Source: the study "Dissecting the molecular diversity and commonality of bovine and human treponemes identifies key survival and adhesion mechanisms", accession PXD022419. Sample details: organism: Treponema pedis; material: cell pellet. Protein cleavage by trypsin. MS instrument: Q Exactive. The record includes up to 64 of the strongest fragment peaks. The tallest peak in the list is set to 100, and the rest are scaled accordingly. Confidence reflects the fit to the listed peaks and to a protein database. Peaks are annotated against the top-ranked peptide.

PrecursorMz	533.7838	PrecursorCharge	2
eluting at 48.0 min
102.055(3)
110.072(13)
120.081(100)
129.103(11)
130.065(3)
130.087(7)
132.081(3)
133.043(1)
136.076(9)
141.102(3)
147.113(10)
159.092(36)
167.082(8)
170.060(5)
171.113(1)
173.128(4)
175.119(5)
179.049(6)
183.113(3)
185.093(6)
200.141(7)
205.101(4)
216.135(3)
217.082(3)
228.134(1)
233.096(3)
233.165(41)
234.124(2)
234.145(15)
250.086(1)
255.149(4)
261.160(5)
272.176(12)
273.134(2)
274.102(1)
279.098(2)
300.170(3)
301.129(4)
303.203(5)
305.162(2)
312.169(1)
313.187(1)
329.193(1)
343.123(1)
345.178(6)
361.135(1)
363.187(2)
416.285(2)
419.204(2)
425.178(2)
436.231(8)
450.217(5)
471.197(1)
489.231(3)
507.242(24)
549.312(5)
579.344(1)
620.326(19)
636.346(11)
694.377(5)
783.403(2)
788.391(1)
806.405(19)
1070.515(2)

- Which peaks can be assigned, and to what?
  102.055	immonium E
120.081	immonium F
129.103	y1-H2O
130.087	y1-NH3
147.113	y1
159.092	immonium W
171.113	internal-LG
216.135	y2-H2O
217.082	internal-SE
233.165	a2
234.145	y2
261.160	b2
272.176	internal-IW-CO
274.102	internal-GSE
300.170	internal-IW
345.178	y3-H2O
361.135	internal-GSES
363.187	y3
450.217	y4
489.231	y5-H2O
507.242	y5
620.326	y6
788.391	y7-H2O
806.405	y7

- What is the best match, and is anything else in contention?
  FIWLGSESK
Confidence in the match: 0.99